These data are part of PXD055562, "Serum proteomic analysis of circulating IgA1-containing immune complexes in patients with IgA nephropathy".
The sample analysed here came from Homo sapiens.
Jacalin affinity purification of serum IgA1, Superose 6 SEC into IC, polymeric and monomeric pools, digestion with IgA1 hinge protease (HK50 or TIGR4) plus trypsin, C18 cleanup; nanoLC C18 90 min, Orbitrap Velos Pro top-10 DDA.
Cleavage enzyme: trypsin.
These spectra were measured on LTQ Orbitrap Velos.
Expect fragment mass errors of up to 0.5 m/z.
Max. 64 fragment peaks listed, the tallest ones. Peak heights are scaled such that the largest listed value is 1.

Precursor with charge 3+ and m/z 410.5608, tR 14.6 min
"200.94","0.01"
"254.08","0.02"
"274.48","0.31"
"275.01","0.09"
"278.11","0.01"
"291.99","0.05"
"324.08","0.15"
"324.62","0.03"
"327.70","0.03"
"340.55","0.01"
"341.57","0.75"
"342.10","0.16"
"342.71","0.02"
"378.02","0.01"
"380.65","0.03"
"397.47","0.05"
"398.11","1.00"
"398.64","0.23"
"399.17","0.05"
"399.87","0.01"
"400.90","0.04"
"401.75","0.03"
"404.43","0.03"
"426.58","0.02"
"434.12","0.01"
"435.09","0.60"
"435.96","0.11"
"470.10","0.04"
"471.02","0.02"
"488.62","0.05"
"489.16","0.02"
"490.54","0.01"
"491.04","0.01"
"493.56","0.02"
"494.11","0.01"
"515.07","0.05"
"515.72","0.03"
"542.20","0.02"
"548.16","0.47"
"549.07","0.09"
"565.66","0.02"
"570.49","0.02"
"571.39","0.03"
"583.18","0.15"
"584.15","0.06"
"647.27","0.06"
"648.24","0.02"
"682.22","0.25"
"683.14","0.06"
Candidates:
1) RPSEIVIGQCK, probability 99%
PTMs: none
Formula: C52H92N16O16S
Error: +0.6 ppm
Intensity explained: 80%
Protein: Histidine-rich glycoprotein (HRG, P04196)
Protein's organism: Homo sapiens
Peak identities: 254.08 b2, 274.48 y5^2, 291.99 b5^2, 324.08 y6^2 or b3-NH3, 341.57 b6^2, 380.65 y7^2, 398.11 b7^2, 426.58 b8^2, 435.09 y4, 435.96 y4 13C, 470.10 b4, 471.02 b4 13C, 488.62 y9^2, 548.16 y5, 549.07 y5 13C, 583.18 b5, 584.15 b5 13C, 647.27 y6, 648.24 y6 13C, 682.22 b6, 683.14 b6 13C